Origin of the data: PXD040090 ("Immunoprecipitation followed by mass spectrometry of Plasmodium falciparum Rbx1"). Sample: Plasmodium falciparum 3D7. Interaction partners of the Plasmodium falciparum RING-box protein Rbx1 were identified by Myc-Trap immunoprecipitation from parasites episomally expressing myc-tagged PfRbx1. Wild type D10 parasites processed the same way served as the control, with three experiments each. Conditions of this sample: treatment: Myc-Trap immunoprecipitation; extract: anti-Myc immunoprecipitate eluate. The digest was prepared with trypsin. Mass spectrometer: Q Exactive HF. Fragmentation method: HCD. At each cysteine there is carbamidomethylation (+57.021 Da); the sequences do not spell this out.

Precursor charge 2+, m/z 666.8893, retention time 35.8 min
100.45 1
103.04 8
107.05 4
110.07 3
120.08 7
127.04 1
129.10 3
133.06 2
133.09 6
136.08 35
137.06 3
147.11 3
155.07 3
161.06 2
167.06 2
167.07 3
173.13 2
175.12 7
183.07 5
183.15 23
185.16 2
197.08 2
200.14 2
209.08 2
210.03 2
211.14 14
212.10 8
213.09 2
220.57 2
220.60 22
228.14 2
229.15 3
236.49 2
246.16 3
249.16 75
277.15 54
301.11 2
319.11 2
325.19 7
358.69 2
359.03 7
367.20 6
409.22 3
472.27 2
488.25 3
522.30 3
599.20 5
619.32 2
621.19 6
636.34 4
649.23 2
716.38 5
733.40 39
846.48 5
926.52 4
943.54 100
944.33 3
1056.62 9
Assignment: IYIPLPNIYAR
Confidence: 99%
Error: +2.9 ppm; Matched intensity: 77%; Bonds covered: 9 of 10; Neutral mass: 1331.764 Da; Order not fixed by the main ion series: I1-Y2
Assigned peaks:
175.12,y1
246.16,y2
409.22,y3
522.30,y4
636.34,y5
733.40,y6
367.20,y6^2+
846.48,y7
943.54,y8
472.27,y8^2+
1056.62,y9
277.15,b2
619.32,y5-NH3
716.38,y6-NH3
358.69,y6-NH3^2+
926.52,y8-NH3
249.16,a2
183.15,internal IP-CO
211.14,internal IP
212.10,internal PN
325.19,internal LPN
488.25,internal PNIY
136.08,imm Y